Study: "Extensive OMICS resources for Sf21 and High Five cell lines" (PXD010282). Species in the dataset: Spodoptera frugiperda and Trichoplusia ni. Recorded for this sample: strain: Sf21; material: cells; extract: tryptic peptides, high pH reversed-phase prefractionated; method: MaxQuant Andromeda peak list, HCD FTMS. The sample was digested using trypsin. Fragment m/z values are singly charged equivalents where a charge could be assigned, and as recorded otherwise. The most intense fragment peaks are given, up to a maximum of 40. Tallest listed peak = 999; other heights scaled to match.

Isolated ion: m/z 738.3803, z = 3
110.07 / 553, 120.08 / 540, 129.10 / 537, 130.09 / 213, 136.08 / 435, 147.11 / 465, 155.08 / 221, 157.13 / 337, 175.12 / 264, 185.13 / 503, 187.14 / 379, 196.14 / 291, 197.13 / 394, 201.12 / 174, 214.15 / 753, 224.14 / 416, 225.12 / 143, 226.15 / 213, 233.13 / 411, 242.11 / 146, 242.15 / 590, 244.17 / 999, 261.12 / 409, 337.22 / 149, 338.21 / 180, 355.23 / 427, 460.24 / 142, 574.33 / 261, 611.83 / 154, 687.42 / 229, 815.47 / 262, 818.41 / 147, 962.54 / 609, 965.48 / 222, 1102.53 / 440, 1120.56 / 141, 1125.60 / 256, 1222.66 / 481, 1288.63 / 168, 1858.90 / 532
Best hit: QLLPGSSLESVHFNMISEPK 0.90
Elemental formula: C98H157N25O31S; Theoretical neutral mass: 2212.1198 Da; Precursor mass error: -0.3 ppm; Explained intensity: 59%; Cleavages seen: 9 of 19; Protein's organism: Spodoptera frugiperda; Observed mass: 2212.119 Da
Fragment ions: 147.11: y1 | 244.17: y2 | 460.24: y4 | 818.41: y7 | 965.48: y8 | 1102.53: y9 | 1288.63: y11 | 1858.90: y17 | 242.15: b2 | 355.23: b3 | 129.10: y1-H2O | 130.09: y1-NH3 | 226.15: y2-H2O | 224.14: b2-H2O | 225.12: b2-NH3 | 337.22: b3-H2O | 338.21: b3-NH3 | 214.15: a2 | 155.08: internal PG | 201.12: internal SL | 242.11: internal PGS | 110.07: immonium H | 120.08: immonium F